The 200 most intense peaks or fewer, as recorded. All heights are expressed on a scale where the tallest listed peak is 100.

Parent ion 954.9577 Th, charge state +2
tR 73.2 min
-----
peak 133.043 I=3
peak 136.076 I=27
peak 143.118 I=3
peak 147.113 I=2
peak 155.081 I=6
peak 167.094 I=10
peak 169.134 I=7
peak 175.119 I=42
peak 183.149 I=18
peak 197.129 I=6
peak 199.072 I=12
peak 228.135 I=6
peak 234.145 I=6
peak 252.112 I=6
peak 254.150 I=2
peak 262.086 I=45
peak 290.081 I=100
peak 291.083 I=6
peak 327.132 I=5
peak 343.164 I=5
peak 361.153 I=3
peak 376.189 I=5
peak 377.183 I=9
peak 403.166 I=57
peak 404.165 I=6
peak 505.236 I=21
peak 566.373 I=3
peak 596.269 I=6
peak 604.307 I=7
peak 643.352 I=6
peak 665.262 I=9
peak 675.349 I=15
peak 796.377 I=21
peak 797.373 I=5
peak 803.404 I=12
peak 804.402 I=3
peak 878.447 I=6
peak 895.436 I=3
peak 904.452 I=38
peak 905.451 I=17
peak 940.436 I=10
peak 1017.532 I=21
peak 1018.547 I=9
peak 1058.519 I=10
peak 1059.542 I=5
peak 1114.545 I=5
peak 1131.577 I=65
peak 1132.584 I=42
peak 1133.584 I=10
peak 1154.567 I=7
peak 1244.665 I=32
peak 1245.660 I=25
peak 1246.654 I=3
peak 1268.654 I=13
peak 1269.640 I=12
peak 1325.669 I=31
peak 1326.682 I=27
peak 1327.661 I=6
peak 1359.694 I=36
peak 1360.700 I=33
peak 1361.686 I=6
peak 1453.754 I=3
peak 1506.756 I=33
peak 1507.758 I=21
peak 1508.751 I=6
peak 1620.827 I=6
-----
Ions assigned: 175.119 y1, 377.183 y3, 505.236 y4, 604.307 y5, 675.349 y6, 803.404 y7, 904.452 y8, 1017.532 y9, 1131.577 y10, 1244.665 y11, 1359.694 y12, 1506.756 y13, 290.081 b2, 403.166 b3, 665.262 b5, 1114.545 y10-NH3, 133.043 a1, 262.086 a2, 228.135 internal IN, 343.164 internal DIN, 376.189 internal LFD, 291.083 b2 13C, 404.165 b3 13C, 804.402 y7 13C, 905.451 y8 13C, 1132.584 y10 13C, 1133.584 y10 13C2, 1245.660 y11 13C, 1246.654 y11 13C2, 1360.700 y12 13C, 1507.758 y13 13C, 1508.751 y13 13C2
Candidate: C(cam)ELFDINLTQAVQSDR
P(correct): 0.99
Other candidates: n/a
Modifications: carbamidomethylation on C1 | Chemical formula: C80H129N23O29S | Theoretical neutral mass: 1907.9047 Da | Precursor error: -2.0 ppm | Share of listed intensity explained: 71% | Measured neutral mass: 1907.901 Da | Residues the ladder does not order: C1-E2, S14-D15

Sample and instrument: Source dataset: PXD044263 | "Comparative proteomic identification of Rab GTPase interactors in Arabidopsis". Organism of origin: Arabidopsis thaliana. Sample details: strain: Col-0; material: roots; treatment: naphthyl acetic acid; dose: 5 µM; time: 3 days after treatment (17 days growth); medium: 0.3x Murashige and Skoog, 1% sucrose, liquid; extract: anti-GFP co-immunoprecipitation of crosslinked microsomes. Proteins were cut into peptides with trypsin. Source instrument: Q Exactive.